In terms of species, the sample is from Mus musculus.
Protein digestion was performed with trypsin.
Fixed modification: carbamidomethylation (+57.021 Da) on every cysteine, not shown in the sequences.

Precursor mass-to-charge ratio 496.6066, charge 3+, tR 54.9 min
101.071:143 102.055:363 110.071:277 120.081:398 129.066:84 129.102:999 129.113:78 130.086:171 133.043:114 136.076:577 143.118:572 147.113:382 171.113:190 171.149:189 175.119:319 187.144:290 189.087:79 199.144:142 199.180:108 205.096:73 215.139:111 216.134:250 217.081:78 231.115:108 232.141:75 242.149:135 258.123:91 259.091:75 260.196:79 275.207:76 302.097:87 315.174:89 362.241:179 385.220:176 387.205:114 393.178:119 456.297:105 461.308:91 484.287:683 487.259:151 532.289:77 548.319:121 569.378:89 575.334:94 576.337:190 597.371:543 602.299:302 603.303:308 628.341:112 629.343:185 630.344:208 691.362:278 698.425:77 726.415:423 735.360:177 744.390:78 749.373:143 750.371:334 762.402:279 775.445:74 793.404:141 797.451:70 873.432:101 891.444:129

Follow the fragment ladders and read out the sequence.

Precursor: m/z 496.6066; charge: 3+; neutral mass: 1486.798 Da.

In the y series, reading runs from the C-terminus and begins at water plus a proton (19.018):
y1 147.113: +128.095 = K
y2 275.207: +128.094 = K
y3 362.241: +87.034 = S
y4 461.308: +99.067 = V
y5 576.337: +115.029 = D
y6 691.362: +115.025 = D
y7 762.402: +71.040 = A
y8 891.444: +129.042 = E
The last y ion falls 596.36 short of MH+, which corresponds to an unread stretch

Take a proton (1.007) as the start and read the b series from the N-terminus:
b(n) 385.220: +384.213 = an unread stretch
b(n) 484.287: +99.067 = V
b(n) 597.371: +113.084 = L/I
b(n) 726.415: +129.044 = E
b(n) 797.451: +71.036 = A

Together the steps give [gap 384.213]VLEADDVSKK, with each open stretch written as its mass. Any L could be I.

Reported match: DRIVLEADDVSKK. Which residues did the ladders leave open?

- DRI: calculated 384.212, observed 384.213
Peptide mass: 1486.799 Da (calculated).

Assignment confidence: confident
Fragment annotation:
| m/z | ion |
|---|---|
| 102.055 | immonium E |
| 129.102 | y1-H2O |
| 129.113 | immonium R |
| 130.086 | y1-NH3 |
| 147.113 | y1 |
| 275.207 | y2 |
| 302.097 | ADD internal |
| 362.241 | y3 |
| 385.220 | b3 |
| 461.308 | y4 |
| 484.287 | b4 |
| 569.378 | a5 |
| 576.337 | y5 |
| 597.371 | b5 |
| 691.362 | y6 |
| 726.415 | b6 |
| 744.390 | y7-H2O |
| 762.402 | y7 |
| 797.451 | b7 |
| 873.432 | y8-H2O |
| 891.444 | y8 |